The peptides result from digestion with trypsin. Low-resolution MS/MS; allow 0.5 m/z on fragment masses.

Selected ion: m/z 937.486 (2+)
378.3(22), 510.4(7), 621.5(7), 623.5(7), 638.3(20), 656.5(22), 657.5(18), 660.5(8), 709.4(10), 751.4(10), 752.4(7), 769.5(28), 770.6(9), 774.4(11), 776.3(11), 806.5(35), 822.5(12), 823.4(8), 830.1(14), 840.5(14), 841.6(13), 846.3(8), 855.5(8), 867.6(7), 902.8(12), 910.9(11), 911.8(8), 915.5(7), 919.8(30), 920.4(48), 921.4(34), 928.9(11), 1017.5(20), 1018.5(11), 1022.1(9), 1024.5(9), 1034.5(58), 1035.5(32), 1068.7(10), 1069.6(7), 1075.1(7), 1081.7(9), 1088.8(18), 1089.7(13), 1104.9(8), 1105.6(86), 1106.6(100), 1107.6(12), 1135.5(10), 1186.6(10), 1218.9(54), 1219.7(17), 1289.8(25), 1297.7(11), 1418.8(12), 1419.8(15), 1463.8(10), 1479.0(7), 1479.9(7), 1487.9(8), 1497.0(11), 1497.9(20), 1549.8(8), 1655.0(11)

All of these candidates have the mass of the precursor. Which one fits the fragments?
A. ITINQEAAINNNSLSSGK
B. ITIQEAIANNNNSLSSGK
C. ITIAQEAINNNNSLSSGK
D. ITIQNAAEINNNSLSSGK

B (ITIQEAIANNNNSLSSGK).

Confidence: 99%
Explained peaks: 378.3 y4, 638.3 b6-H2O, 656.5 b6, 751.4 b7-H2O, 769.5 b7, 770.6 b7 13C, 806.5 y8, 822.5 b8-H2O, 840.5 b8, 920.4 y9, 921.4 y9 13C, 1017.5 y10-NH3, 1018.5 y10-NH3 13C, 1034.5 y10, 1035.5 y10 13C, 1068.7 b10, 1069.6 b10 13C, 1105.6 y11, 1218.9 y12, 1219.7 y12 13C, 1289.8 y13, 1418.8 y14, 1479.9 b14-NH3